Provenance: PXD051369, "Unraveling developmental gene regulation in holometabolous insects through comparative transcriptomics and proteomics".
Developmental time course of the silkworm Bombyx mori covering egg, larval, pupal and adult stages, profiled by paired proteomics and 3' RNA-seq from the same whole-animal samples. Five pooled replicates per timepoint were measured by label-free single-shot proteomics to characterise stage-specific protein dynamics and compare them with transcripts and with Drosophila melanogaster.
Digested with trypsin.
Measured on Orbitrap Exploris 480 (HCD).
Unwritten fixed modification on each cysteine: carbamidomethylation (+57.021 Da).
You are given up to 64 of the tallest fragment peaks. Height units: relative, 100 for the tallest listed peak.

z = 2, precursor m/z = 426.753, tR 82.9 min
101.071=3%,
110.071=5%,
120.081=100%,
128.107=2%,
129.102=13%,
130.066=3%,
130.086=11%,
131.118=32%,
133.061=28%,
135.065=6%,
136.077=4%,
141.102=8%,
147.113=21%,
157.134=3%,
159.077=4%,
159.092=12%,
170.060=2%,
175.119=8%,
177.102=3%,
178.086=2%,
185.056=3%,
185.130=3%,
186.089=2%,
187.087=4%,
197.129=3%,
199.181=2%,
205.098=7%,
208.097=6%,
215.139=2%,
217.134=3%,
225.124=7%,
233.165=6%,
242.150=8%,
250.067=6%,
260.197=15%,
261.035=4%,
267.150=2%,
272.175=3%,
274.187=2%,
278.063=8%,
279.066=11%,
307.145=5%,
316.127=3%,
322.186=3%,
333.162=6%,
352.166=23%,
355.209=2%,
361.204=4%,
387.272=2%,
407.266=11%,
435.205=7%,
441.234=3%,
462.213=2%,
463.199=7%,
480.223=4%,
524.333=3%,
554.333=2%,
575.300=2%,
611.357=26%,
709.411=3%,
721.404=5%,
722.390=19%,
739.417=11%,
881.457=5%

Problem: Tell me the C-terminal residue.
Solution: Lysine [K].

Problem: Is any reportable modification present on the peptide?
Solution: No.

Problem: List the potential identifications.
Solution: LQGFFIK 99%

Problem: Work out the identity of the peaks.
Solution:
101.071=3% [imm Q],
110.071=5% [?],
120.081=100% [imm F],
128.107=2% [?],
129.102=13% [y1-H2O],
130.066=3% [?],
130.086=11% [y1-NH3],
131.118=32% [?],
133.061=28% [?],
135.065=6% [?],
136.077=4% [?],
141.102=8% [?],
147.113=21% [y1],
157.134=3% [?],
159.077=4% [?],
159.092=12% [?],
170.060=2% [?],
175.119=8% [?],
177.102=3% [int(GF-CO)],
178.086=2% [?],
185.056=3% [?],
185.130=3% [?],
186.089=2% [int(QG)],
187.087=4% [?],
197.129=3% [?],
199.181=2% [?],
205.098=7% [int(GF)],
208.097=6% [?],
215.139=2% [?],
217.134=3% [?],
225.124=7% [b2-NH3],
233.165=6% [?],
242.150=8% [b2],
250.067=6% [?],
260.197=15% [y2],
261.035=4% [?],
267.150=2% [?],
272.175=3% [?],
274.187=2% [?],
278.063=8% [?],
279.066=11% [?],
307.145=5% [?],
316.127=3% [?],
322.186=3% [?],
333.162=6% [?],
352.166=23% [int(GFF)],
355.209=2% [?],
361.204=4% [?],
387.272=2% [?],
407.266=11% [y3],
435.205=7% [?],
441.234=3% [?],
462.213=2% [?],
463.199=7% [?],
480.223=4% [int(QGFF)],
524.333=3% [?],
554.333=2% [y4],
575.300=2% [b5-H2O],
611.357=26% [y5],
709.411=3% [?],
721.404=5% [?],
722.390=19% [y6-NH3],
739.417=11% [y6],
881.457=5% [?]

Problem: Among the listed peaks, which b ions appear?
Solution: b2.

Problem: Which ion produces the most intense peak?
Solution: m/z: 120.081 | Ion: imm F | Description: the immonium ion of phenylalanine

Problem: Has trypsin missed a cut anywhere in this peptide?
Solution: None were missed.

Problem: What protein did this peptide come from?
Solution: RB1-inducible coiled-coil protein 1 (A0A8R1WLV0), residues 699 to 705 (not unique: other genes encoding it, 1).